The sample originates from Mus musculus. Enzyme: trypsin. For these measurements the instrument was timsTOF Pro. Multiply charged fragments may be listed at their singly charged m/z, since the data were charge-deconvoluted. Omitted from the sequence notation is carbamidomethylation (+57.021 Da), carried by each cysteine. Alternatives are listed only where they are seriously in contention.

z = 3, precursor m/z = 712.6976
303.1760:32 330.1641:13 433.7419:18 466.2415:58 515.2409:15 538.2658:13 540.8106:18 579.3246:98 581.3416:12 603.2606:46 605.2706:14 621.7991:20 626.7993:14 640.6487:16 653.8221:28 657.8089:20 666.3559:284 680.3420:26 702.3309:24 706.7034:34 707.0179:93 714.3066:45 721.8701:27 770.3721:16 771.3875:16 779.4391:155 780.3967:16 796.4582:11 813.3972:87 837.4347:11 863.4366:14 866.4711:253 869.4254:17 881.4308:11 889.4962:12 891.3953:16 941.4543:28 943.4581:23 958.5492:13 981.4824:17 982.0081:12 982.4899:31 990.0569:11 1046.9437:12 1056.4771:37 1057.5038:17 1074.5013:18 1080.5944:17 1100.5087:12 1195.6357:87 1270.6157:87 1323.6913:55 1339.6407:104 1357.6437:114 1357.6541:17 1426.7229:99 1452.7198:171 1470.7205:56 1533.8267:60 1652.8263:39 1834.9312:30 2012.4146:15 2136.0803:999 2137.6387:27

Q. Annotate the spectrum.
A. {"y2": 303.18, "y3": 466.24, "y4": 579.32, "y5": 666.36, "y6": 779.44, "y7": 866.47, "y7++": 433.74, "y8": 1080.59, "y8++": 540.81, "y9": 1195.64, "y10": 1323.69, "y12": 1533.83, "b5": 603.26, "b7": 813.40, "b8": 941.45, "b9": 1056.48, "b10": 1270.62, "b11": 1357.64, "b12": 1470.72, "b16++": 981.48, "b10-H2O++": 626.80, "b11-H2O": 1339.64, "b12-H2O": 1452.72, "b13-H2O++": 770.37, "b14-H2O": 1652.83, "p-H2O+++": 706.70, "p-NH3+++": 707.02, "p": 2136.08, "int(DK(+86.04))": 330.16}

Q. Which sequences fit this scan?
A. KEETDPLQDK(+86.04)SISLYQR - 90%

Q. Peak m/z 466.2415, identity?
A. At m/z 466.2415: y3, corresponding to the last 3 residues (YQR), charge 1+.